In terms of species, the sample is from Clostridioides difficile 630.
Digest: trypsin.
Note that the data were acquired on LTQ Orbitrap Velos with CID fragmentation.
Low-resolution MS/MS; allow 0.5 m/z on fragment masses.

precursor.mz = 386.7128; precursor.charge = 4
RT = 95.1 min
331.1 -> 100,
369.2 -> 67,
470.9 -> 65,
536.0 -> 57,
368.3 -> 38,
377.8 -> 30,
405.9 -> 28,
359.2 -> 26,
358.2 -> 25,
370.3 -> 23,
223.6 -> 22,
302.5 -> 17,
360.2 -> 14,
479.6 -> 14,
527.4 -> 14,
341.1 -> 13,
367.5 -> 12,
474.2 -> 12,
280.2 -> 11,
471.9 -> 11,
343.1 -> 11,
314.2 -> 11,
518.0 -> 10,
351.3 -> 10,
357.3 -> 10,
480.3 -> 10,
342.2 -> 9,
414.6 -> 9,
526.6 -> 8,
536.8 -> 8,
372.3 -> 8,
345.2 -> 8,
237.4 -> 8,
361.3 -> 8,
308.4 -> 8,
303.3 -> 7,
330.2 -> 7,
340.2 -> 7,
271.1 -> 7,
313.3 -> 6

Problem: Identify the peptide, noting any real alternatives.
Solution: DINAGMNILKEGLR
Certainty: firm, 98%
Not ruled out: -

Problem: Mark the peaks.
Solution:
* 343.1 = b3
* 345.2 = y3
* 377.8 = y10³⁺
* 474.2 = y4
* 536.0 = b10²⁺

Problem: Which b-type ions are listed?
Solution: b3 and b10.

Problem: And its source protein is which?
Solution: Transposase (KRQ00_002599, A0A9P4DAC3), residues 352 to 365; the same sequence is also encoded elsewhere (other genes: 1).

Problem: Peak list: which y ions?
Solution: y3, y4 and y10.

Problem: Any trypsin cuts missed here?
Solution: 1 skipped, after K10.